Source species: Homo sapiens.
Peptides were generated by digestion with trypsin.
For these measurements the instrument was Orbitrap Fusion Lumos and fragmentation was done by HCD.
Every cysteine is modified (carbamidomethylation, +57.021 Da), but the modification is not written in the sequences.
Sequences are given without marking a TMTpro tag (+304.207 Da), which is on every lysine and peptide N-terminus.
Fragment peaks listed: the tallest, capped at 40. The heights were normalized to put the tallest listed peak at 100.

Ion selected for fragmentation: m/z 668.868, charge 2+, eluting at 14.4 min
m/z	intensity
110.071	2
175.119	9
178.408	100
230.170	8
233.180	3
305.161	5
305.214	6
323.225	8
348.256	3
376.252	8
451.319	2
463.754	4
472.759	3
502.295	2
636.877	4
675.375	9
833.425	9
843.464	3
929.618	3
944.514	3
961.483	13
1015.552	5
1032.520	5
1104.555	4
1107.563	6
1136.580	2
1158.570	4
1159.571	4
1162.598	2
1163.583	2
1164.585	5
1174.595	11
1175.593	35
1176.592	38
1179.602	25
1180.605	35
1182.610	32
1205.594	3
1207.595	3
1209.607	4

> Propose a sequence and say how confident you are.
AQGGGPATAFR [firm, 99%]

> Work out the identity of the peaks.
{"y10+": 961.483, "y1+": 175.119, "y9+": 833.425, "b5+": 675.375, "b1+": 376.252, "whole tag": 305.214, "b9+": 1015.552, "y2-NH3+": 305.161, "b7+": 843.464, "b8+": 944.514, "a1+": 348.256}

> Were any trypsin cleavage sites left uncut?
No.

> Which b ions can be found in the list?
b1, b5, b7, b8 and b9.

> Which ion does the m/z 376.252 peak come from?
m/z 376.252 is b1+: the first residue (A), charge 1+.

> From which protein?
Integrin beta-4 (ITGB4, P16144), residues 1681 to 1691.